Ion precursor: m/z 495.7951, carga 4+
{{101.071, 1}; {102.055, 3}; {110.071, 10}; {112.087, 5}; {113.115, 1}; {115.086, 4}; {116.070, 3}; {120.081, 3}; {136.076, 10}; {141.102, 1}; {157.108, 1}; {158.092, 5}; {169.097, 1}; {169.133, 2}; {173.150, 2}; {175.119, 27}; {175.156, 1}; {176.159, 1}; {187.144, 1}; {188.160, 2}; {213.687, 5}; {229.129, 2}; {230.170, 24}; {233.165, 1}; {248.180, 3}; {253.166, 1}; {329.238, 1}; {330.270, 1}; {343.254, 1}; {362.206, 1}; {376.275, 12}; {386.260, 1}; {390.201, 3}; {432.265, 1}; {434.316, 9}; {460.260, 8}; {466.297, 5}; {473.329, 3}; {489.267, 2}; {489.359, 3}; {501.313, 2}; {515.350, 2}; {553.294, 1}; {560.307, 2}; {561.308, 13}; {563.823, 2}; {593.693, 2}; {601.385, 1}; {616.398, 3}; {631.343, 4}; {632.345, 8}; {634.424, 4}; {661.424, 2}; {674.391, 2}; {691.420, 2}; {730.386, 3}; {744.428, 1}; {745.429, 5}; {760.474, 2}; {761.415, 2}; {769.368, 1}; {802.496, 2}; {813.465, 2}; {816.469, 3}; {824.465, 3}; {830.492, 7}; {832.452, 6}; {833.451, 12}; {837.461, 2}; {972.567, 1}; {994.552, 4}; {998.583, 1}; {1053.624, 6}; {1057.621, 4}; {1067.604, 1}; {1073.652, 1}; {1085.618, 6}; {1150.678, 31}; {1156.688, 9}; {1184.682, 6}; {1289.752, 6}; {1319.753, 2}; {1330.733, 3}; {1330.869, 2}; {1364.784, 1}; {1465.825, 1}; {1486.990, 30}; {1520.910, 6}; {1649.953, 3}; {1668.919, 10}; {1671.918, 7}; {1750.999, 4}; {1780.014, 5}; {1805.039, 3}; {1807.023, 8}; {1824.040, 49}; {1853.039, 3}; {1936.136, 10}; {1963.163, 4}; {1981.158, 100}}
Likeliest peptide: (tmt)-TETIRPASVYTK(tmt)R
Match confidence: confident
PTMs: a TMT 6/10/11-plex tag on the N-terminus and a TMT 6/10/11-plex tag on K12; Calculated mass: 1979.1570 Da; Precursor error: -2.9 ppm; Share of listed intensity explained: 32%; Cleavages seen: 10 of 12; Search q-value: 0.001; Organism: Homo sapiens; Measured neutral mass: 1979.151 Da; Residues the ladder does not order: Y10-K12
Identified fragments: y8 = 1150.678 | y1 = 175.119 | whole tag = 230.170 | b3 = 561.308 | immonium Y = 136.076 | a9 = 1156.688 | b2 = 460.260 | b5 = 830.492 | b8 = 1085.618 | y9-NH3 = 1289.752 | y11 = 1520.910 | b9 = 1184.682 | y7 = 1053.624 | y1-NH3 = 158.092 | immonium R-NH3 = 112.087 | a8 = 1057.621 | y12-H2O++ = 816.469 | immonium E = 102.055 | y3-NH3 = 616.398 | y12 = 1649.953 | b5-NH3 = 813.465 | a5 = 802.496 | y2-NH3 = 515.350 | b4 = 674.391 | b7 = 998.583 | a2 = 432.265 | y1-H2O = 157.108 | b8-H2O = 1067.604

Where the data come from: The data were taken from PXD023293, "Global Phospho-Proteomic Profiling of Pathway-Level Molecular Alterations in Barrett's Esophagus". This one is from Homo sapiens. Sample details: material: esophageal biopsy; multiplexed: Barrett's esophagus, paired adjacent normal and non-Barrett's control biopsies. The sample was digested using trypsin. The measurements were made on Q Exactive HF-X. Peaks come from MaxQuant's processed lists, in which most multiply charged fragments are given as 1+.